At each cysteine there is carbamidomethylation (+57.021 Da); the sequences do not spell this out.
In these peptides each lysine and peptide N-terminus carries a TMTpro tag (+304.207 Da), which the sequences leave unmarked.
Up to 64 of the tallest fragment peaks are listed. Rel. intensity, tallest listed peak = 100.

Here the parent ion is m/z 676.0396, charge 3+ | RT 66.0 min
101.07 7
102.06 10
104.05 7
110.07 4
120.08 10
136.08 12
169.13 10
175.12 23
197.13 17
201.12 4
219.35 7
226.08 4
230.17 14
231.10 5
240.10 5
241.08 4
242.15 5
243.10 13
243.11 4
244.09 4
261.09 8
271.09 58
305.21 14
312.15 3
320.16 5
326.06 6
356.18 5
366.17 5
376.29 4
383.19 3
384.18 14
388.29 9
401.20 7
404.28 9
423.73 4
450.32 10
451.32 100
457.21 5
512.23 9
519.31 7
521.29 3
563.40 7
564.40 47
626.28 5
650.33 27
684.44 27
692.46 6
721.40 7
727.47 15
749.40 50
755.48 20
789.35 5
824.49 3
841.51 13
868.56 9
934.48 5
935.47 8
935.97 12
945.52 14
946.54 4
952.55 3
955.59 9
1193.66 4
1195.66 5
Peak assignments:
Q immonium 101.07
E immonium 102.06
M immonium 104.05
cleaved tag 305.21
y1 451.32
PVME internal 457.21
b2 521.29
y2 564.40
b3 650.33
y3 692.46
a4 721.40
b4 749.40
b6 945.52
Top hit: SEEVPVMEEQLK, probability 99%
Precursor error: +1.0 ppm; Share of listed intensity explained: 39%; Bond coverage: 7 of 11; Neutral mass: 2025.097 Da; Order not fixed by the main ion series: S1-E2, P5-V6, M7-E9

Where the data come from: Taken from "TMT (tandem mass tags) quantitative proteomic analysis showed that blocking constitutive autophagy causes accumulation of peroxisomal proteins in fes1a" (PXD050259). The sample is from Arabidopsis thaliana. The study asks how autophagy contributes to acquired thermotolerance in Arabidopsis lacking the HSP70 co-chaperone FES1a. atg7 and atg7 fes1a seedlings were heat-acclimated, exposed to lethal heat stress and allowed to recover for 24 h, with unstressed seedlings as controls, in three biological replicates. Proteomes were compared by TMT quantitative proteomics. The sample: material: seedlings; medium: MS solid medium. Digestion protease: trypsin. Which instrument and fragmentation? Q Exactive HF and HCD.